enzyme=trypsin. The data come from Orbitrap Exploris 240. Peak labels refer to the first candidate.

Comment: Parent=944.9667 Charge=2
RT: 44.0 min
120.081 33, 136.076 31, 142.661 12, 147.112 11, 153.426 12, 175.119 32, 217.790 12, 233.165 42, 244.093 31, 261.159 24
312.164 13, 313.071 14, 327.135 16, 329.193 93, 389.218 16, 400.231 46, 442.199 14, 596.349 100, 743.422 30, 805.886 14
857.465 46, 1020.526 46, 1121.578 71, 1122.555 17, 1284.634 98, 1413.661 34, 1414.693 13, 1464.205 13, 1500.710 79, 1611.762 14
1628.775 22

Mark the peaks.
120.081	imm. F
136.076	imm. Y
175.119	y1
233.165	a2
261.159	b2
312.164	y3-NH3
329.193	y3
389.218	b3
400.231	y4
596.349	y6
743.422	y7
805.886	y14-H2O++
857.465	y8
1020.526	y9
1121.578	y10
1284.634	y11
1413.661	y12
1500.710	y13
1611.762	y14-NH3
1628.775	y14

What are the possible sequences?
1) IFQSEYTYNFPVAPGR | near certain, 99%

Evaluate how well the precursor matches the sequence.
A theoretical m/z of 944.9651 puts the error at +1.7 ppm.

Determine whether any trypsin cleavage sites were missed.
The peptide contains none.

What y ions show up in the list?
y1, y3, y4, y6, y7, y8, y9, y10, y11, y12, y13 and y14.

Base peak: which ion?
The peak at m/z 596.349 comes from y6, that is, the last 6 residues (PVAPGR), charge 1+.